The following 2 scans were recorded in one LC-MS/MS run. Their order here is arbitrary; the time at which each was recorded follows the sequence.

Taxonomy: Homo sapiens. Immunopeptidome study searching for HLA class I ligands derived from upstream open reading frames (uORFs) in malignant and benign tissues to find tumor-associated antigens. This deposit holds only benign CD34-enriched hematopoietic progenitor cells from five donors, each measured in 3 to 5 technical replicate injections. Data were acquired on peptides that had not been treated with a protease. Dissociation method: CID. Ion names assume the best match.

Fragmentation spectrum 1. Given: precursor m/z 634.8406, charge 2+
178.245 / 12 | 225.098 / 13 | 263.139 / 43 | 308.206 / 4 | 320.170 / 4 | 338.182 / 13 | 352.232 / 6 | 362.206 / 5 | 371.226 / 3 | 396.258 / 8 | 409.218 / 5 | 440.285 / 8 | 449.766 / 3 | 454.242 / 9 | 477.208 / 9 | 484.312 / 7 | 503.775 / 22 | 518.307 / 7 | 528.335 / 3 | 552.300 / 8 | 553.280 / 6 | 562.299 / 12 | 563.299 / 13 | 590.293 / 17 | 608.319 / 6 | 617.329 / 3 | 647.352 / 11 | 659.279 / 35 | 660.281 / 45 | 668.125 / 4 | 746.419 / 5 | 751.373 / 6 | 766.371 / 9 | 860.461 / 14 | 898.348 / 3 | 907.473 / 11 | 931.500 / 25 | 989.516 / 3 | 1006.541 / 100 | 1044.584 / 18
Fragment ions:
225.098 → b2
263.139 → y2
320.170 → b3-H2O
338.182 → b3
362.206 → y3
409.218 → b4
454.242 → b8++
503.775 → b9++
518.307 → y4
552.300 → b10++
647.352 → y5
746.419 → y6
751.373 → b7
860.461 → y7
907.473 → b8
931.500 → y8
989.516 → b9-NH3
1006.541 → b9
1044.584 → y9
Top candidate: SHIANVERVPF
Conf.: 0.99
Lower-ranked matches: none found
RT (min): 42.3

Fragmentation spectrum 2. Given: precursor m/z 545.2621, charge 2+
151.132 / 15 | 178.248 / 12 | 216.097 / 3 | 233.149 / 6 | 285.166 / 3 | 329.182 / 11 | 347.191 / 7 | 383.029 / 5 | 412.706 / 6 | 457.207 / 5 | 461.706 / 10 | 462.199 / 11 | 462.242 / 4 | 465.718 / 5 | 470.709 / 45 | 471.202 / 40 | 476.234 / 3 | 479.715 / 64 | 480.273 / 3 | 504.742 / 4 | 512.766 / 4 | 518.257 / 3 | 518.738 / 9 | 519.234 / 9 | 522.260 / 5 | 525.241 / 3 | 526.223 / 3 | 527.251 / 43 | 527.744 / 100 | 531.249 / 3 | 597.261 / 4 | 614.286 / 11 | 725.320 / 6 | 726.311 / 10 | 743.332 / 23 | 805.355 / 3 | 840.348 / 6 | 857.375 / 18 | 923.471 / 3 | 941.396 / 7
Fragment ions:
216.097 → internal NT
233.149 → y2
285.166 → b2
329.182 → y3-H2O
347.191 → y3
470.709 → b8-H2O++
471.202 → b8-NH3++
476.234 → y4
479.715 → b8++
525.241 → b4-H2O
526.223 → b4-NH3
597.261 → b5-NH3
614.286 → b5
725.320 → b6-H2O
743.332 → b6
805.355 → y7
840.348 → b7-NH3
857.375 → b7
941.396 → b8-NH3
Top candidate: QREEAENTL
Conf.: 0.99
Lower-ranked matches: none found
RT (min): 18.1